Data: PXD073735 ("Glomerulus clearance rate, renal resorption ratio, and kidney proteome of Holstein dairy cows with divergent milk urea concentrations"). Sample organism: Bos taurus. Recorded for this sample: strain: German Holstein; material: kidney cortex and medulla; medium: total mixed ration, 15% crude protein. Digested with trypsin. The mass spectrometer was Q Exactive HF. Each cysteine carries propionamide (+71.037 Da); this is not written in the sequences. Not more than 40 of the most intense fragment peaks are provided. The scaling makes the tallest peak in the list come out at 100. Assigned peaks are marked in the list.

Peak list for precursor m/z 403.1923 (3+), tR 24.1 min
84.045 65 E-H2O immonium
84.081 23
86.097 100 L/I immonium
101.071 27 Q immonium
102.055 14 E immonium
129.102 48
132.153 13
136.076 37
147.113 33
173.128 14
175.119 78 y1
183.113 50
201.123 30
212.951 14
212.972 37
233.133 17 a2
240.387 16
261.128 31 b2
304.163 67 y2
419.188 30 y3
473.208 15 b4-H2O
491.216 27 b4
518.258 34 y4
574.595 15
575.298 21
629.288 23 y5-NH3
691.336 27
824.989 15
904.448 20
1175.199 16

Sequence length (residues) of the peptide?
A total of 10 residues.

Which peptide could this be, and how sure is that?
#1 M(ox)IETAQVDER (0.99)

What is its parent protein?
Ras-related protein Rab-21 (RAB21, Q17R06), residues 177 to 186.

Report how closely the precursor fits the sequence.
Calculated m/z: 403.1923; error: 0.0 ppm.

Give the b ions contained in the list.
b2 and b4.

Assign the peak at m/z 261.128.
You are looking at b2 at m/z 261.128, which corresponds to the first 2 residues (MI), charge 1+.